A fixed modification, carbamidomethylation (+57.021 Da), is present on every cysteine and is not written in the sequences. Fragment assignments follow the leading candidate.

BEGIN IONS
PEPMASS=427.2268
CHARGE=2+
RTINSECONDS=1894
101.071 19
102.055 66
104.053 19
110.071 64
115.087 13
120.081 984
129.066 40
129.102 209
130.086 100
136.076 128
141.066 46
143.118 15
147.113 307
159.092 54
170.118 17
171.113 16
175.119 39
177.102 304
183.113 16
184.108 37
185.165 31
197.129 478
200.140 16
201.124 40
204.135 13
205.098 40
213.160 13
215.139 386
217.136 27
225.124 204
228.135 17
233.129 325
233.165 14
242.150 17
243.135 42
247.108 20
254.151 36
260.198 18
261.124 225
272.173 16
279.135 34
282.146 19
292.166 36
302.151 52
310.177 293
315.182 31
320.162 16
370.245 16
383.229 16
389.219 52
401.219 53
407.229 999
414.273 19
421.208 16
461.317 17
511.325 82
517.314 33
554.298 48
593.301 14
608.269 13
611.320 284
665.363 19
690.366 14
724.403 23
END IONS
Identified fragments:
147.113 → y1 +K
310.177 → y2 +Y
407.229 → y3 +P
554.298 → y4 +F
611.320 → y5 +G
724.403 → y6 +L
243.135 → b2 +EL
129.102 → y1-H2O
130.086 → y1-NH3
292.166 → y2-H2O
389.219 → y3-H2O
225.124 → b2-H2O
282.146 → b3-H2O
102.055 → a1
215.139 → a2
143.118 → int(LG-CO)
171.113 → int(LG)
177.102 → int(GF-CO)
205.098 → int(GF)
233.129 → int(PY-CO)
261.124 → int(PY)
302.151 → int(GFP)
120.081 → imm. F
136.076 → imm. Y
Match: ELGFPYK - almost certain, 99%
Modifications: none
Monoisotopic mass: 852.4382 Da
Neutral mass: 852.439 Da
Stretches of unproven order: none

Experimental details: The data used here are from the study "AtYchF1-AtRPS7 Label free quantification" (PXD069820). Species of origin: Arabidopsis thaliana. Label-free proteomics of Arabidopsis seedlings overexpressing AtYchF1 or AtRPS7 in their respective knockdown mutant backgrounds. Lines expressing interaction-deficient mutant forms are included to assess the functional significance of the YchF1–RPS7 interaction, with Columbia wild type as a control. Conditions of this sample: material: whole seedlings; time: 11 days old. Protein cleavage by trypsin. For these measurements the instrument was Orbitrap Fusion Lumos and fragmentation was done by HCD.